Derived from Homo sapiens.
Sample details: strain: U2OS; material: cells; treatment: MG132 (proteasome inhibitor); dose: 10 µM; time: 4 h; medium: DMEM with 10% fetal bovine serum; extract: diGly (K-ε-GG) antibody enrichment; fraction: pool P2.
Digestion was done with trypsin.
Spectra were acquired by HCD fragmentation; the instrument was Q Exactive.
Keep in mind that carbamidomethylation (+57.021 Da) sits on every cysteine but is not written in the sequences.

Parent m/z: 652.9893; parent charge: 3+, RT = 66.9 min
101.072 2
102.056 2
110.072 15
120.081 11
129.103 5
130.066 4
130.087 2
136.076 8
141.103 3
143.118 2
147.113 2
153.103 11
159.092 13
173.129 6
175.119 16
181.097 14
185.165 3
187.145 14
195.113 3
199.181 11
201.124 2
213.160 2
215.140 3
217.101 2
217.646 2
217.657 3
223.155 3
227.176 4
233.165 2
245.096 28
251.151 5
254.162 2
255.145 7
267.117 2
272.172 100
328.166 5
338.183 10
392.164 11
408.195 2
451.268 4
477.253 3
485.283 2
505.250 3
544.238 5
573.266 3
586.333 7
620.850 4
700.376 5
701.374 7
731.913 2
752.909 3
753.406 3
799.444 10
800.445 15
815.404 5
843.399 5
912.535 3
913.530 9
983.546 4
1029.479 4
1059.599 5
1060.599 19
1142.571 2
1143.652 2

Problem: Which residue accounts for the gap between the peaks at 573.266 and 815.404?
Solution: The gap amounts to 242.138; the matching residue is lysine (K) with a diglycine remnant of ubiquitin at residue mass 242.138.

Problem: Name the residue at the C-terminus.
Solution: R = arginine.

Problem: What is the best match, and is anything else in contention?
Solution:
1. TVHLYDNWIK[+114.0429]DADPR - firm, 99%

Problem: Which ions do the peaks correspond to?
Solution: y1 = 175.119, y2 = 272.172, y5 = 573.266, y6 = 815.404, b2 = 201.124, b3 = 338.183, b4 = 451.268, b7 = 843.399, b8 = 1029.479, b9 = 1142.571, y2-H2O = 254.162, y2-NH3 = 255.145, a2 = 173.129, internal-HL-CO = 223.155, internal-HL = 251.151, internal-K[+114.0429]DAD = 544.238, Imm-H = 110.072, Imm-Y = 136.076, Imm-W = 159.092
Further peaks fit a co-eluting peptide: PM[+15.9949]FIVNTNVPR, 2+, precursor 652.35. Ions: b2 = 245.096, b3 = 392.164, y4 = 485.283, b4 = 505.250, y5 = 586.333, y6 = 700.376, y7 = 799.444, y9 = 1059.599